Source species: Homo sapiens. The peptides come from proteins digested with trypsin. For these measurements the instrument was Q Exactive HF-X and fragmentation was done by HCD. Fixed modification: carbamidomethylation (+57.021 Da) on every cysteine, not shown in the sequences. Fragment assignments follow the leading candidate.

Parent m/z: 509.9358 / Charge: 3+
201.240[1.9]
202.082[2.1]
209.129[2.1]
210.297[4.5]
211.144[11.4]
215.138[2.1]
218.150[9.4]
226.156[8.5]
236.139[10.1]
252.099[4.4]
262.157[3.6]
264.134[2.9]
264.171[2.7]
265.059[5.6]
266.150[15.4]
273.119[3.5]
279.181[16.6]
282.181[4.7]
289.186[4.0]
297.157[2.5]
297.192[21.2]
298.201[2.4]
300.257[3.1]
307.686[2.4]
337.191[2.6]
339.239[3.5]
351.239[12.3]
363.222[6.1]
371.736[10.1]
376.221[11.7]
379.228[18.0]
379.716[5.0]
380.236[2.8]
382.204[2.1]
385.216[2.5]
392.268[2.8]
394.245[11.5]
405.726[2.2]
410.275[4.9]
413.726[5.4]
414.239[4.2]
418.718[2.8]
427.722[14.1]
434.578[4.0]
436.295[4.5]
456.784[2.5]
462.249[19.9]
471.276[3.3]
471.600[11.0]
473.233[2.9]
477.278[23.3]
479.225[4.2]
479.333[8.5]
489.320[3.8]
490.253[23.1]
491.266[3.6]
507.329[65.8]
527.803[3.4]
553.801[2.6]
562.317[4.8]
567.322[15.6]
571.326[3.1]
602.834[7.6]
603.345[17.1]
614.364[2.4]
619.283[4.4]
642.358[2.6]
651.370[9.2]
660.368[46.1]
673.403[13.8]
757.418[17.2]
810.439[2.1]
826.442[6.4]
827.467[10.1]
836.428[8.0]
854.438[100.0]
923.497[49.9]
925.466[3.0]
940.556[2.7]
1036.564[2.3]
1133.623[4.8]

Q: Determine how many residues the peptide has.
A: Residue count: 15.

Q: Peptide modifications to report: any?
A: Yes. What should be reported: phosphorylation on S7.

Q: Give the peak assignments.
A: 218.150 y2 +AK, 289.186 y3 +A, 376.221 y4 +S, 603.345 y6 +LN, 660.368 y7 +G, 757.418 y8 +P, 226.156 b2 +KP, 297.192 b3 +A, 394.245 b4 +P, 507.329 b5 +L, 925.466 b9, 473.233 y5-NH3, 642.358 y7-H2O, 826.442 y9-H3PO4, 413.726 y9-H3PO4^2, 923.497 y10-H3PO4, 462.249 y10-H3PO4^2, 1036.564 y11-H3PO4, 1133.623 y12-H3PO4, 567.322 y12-H3PO4^2, 602.834 y13-H3PO4^2, 651.370 y14-H3PO4^2, 209.129 b2-NH3, 279.181 b3-H2O, 489.320 b5-H2O, 673.403 b7-H3PO4, 827.467 b9-H3PO4, 414.239 b9-H3PO4^2, 940.556 b10-H3PO4, 527.803 b11-H3PO4^2, 571.326 b12-H3PO4^2, 479.333 a5, 477.278 precursor-H3PO4^3, 202.082 NS internal, 211.144 PL internal, 265.059 PS[Phospho] internal, 266.150 PAP internal, 273.119 NSA internal, 282.181 APL internal

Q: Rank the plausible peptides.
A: KPAPLPS[Phospho]PGLNSAAK (high, 99%)

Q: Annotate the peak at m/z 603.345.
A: Peak m/z 603.345 -> y6: the last 6 residues (LNSAAK), charge 1+.